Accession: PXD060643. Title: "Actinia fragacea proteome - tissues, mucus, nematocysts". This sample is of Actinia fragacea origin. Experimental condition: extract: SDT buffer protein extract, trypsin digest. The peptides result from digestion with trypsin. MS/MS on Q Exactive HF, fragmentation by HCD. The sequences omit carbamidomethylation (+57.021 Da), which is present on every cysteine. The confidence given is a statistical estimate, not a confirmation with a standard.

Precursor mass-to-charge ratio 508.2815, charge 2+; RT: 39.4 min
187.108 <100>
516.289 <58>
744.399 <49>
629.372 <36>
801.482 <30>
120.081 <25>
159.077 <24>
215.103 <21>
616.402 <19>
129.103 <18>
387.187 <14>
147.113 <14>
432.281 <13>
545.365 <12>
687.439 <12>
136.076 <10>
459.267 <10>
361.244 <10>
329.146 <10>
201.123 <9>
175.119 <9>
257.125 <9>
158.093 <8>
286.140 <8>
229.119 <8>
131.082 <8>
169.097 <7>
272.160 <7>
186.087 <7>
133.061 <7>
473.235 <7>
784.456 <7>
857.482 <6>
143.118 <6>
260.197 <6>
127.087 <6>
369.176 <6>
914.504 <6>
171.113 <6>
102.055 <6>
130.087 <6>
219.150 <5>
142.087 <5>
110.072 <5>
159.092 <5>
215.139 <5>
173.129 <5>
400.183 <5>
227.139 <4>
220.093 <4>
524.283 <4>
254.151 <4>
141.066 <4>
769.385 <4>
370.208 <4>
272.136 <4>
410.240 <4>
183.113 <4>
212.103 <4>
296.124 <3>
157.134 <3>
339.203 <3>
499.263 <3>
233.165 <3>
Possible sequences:
1. TGLDLGGINR (confidence 0.99)
Share of listed intensity explained: 36%
Bond coverage: 7 of 9
Precursor neutral mass: 1014.548 Da
Peak annotations: 516.289 = y(5)+; 744.399 = y(7)+; 629.372 = y(6)+; 159.077 = b(2)+; 387.187 = b(4)+; 459.267 = y(4)+; 175.119 = y(1)+; 158.093 = y(1)-NH3+; 286.140 = int GLD; 131.082 = a(2)+; 272.160 = b(3)+; 857.482 = y(8)+; 369.176 = b(4)-H2O+; 914.504 = y(9)+; 254.151 = b(3)-H2O+; 141.066 = b(2)-H2O+; 272.136 = y(2)-NH3+; 499.263 = y(5)-NH3+